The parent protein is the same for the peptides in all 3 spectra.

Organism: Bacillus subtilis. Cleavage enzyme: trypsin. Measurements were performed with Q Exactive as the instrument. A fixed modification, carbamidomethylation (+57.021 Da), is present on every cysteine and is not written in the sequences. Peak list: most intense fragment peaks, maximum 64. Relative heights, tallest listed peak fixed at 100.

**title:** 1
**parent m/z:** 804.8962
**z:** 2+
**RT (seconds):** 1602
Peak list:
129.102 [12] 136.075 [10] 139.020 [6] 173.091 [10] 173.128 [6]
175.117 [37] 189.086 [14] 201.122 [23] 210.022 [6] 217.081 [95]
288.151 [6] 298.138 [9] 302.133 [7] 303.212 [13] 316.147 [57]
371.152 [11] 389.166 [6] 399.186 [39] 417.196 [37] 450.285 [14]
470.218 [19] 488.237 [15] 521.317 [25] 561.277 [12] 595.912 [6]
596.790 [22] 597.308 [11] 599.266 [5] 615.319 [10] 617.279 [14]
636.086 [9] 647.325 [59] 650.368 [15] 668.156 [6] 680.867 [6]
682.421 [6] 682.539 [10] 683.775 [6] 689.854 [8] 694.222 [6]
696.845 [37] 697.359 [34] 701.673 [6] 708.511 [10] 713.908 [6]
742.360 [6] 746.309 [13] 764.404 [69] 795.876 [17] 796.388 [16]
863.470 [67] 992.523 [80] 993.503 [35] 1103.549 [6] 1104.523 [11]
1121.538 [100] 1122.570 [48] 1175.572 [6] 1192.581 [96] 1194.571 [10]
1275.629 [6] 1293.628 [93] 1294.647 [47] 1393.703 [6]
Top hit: TDVTAEEVNEAFKR [0.99]
Interpreted peaks: 175.117 -> y1+, 303.212 -> y2+, 450.285 -> y3+, 521.317 -> y4+, 650.368 -> y5+, 764.404 -> y6+, 863.470 -> y7+, 992.523 -> y8+, 1121.538 -> y9+, 561.277 -> y9++, 1192.581 -> y10+, 596.790 -> y10++, 1293.628 -> y11+, 647.325 -> y11++, 696.845 -> y12++, 217.081 -> b2+, 316.147 -> b3+, 417.196 -> b4+, 488.237 -> b5+, 617.279 -> b6+, 746.309 -> b7+, 1103.549 -> y9-H2O+, 1104.523 -> y9-NH3+, 1175.572 -> y10-NH3+, 1275.629 -> y11-H2O+, 298.138 -> b3-H2O+, 399.186 -> b4-H2O+, 470.218 -> b5-H2O+, 599.266 -> b6-H2O+, 189.086 -> a2+, 288.151 -> a3+, 795.876 -> p-H2O++, 796.388 -> p-NH3++, 173.091 -> int. TA, 173.128 -> int. VT-CO, 201.122 -> int. VT, 302.133 -> int. TAE

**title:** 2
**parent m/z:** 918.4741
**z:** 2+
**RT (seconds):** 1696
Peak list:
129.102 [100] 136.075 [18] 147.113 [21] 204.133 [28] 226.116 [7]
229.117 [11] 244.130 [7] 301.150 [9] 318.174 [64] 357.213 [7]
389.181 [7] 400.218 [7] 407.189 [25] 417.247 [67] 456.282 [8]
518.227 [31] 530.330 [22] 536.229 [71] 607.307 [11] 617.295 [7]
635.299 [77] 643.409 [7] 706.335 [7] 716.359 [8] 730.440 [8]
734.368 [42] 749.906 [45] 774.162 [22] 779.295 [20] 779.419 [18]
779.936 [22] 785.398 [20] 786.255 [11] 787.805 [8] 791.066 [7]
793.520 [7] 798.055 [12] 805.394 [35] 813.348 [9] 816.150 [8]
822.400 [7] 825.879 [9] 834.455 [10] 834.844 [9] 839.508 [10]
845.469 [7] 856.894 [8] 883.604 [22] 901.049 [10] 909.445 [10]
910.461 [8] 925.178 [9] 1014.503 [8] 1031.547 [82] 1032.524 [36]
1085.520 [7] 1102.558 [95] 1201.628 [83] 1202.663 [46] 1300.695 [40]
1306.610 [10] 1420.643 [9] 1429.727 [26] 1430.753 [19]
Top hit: YDKEVVAGEDSLIVNGK [0.99]
Interpreted peaks: 147.113 -> y1+, 204.133 -> y2+, 318.174 -> y3+, 417.247 -> y4+, 530.330 -> y5+, 643.409 -> y6+, 730.440 -> y7+, 845.469 -> y8+, 1031.547 -> y10+, 1102.558 -> y11+, 1201.628 -> y12+, 1300.695 -> y13+, 1429.727 -> y14+, 779.419 -> y15++, 407.189 -> b3+, 536.229 -> b4+, 635.299 -> b5+, 734.368 -> b6+, 805.394 -> b7+, 1306.610 -> b12+, 129.102 -> y1-H2O+, 301.150 -> y3-NH3+, 400.218 -> y4-NH3+, 1014.503 -> y10-NH3+, 1085.520 -> y11-NH3+, 389.181 -> b3-H2O+, 518.227 -> b4-H2O+, 617.295 -> b5-H2O+, 716.359 -> b6-H2O+, 607.307 -> a5+, 909.445 -> p-H2O++, 229.117 -> int. EV, 244.130 -> int. DK, 357.213 -> int. KEV, 456.282 -> int. KEVV, 136.075 -> Imm-Y

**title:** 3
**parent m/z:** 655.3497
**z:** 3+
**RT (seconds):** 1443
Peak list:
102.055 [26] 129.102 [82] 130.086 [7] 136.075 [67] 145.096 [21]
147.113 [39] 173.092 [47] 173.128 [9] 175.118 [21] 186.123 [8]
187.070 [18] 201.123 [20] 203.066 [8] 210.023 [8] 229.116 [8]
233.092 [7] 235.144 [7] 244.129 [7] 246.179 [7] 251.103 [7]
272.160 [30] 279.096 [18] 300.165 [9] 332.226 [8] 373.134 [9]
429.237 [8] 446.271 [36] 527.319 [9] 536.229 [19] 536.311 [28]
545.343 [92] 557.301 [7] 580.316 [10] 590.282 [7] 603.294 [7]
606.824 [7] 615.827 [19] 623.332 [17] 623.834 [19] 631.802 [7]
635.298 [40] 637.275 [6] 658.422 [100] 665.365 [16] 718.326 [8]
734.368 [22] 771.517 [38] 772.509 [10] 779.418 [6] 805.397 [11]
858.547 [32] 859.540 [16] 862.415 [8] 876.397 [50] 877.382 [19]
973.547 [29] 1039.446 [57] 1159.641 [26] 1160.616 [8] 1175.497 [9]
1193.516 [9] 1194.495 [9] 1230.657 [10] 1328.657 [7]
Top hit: YDKEVVAGEDSLIVNGKK [0.99]
Interpreted peaks: 147.113 -> y1+, 332.226 -> y3+, 446.271 -> y4+, 545.343 -> y5+, 658.422 -> y6+, 771.517 -> y7+, 858.547 -> y8+, 973.547 -> y9+, 1159.641 -> y11+, 580.316 -> y11++, 1230.657 -> y12+, 615.827 -> y12++, 665.365 -> y13++, 779.418 -> y15++, 279.096 -> b2+, 536.229 -> b4+, 635.298 -> b5+, 734.368 -> b6+, 805.397 -> b7+, 862.415 -> b8+, 1193.516 -> b11+, 129.102 -> y1-H2O+, 130.086 -> y1-NH3+, 429.237 -> y4-NH3+, 606.824 -> y12-H2O++, 1175.497 -> b11-H2O+, 251.103 -> a2+, 173.128 -> int. SL-CO, 186.123 -> int. GK, 187.070 -> int. GE, 201.123 -> int. SL, 203.066 -> int. DS, 229.116 -> int. EV, 244.129 -> int. DK, 300.165 -> int. NGK, 373.134 -> int. AGED, 102.055 -> Imm-E, 136.075 -> Imm-Y

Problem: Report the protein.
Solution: Glyceraldehyde-3-phosphate dehydrogenase 2 (gapB, O34425).

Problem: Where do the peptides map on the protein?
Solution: YDKEVVAGEDSLIVNGK (54-70), YDKEVVAGEDSLIVNGKK (54-71), TDVTAEEVNEAFKR (250-263).

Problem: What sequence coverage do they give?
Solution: The coverage comes to 32 of 340 residues, or 9%.